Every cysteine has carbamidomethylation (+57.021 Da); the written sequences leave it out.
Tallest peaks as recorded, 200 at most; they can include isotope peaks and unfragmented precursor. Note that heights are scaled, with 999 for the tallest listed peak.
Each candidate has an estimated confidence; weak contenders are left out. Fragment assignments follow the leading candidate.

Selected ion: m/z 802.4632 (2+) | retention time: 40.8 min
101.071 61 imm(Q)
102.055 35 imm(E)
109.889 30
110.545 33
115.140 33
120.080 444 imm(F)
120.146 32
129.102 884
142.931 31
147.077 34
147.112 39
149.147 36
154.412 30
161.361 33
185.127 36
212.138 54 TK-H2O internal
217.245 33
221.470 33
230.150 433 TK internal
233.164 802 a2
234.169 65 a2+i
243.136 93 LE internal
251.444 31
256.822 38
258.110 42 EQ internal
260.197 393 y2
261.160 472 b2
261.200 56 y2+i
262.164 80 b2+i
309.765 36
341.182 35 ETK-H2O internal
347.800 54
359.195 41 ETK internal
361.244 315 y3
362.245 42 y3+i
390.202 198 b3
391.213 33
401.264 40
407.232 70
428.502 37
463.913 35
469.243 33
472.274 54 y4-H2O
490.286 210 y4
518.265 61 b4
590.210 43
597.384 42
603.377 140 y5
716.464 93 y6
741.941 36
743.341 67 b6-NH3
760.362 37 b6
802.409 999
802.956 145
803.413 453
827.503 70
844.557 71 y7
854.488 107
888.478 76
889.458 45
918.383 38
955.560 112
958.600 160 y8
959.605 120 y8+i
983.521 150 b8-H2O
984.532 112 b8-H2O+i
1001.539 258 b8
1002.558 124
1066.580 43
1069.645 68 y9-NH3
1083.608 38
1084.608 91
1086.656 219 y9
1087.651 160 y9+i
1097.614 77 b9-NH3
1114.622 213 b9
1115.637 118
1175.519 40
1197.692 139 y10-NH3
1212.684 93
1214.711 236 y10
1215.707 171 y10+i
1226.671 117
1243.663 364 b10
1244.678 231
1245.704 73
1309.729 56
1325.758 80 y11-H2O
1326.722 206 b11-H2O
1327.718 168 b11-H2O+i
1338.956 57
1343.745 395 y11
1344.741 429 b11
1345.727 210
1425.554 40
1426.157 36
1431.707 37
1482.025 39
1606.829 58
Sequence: FLEQQNKLLETKL (90%)
Mods: none; Molecular formula: C73H122N18O22; Calculated mass: 1602.8981 Da; Precursor mass error: +8.6 ppm; Matched intensity: 60%; Measured neutral mass: 1602.912 Da

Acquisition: Organism: Homo sapiens. Tandem mass spectra were obtained by HCD.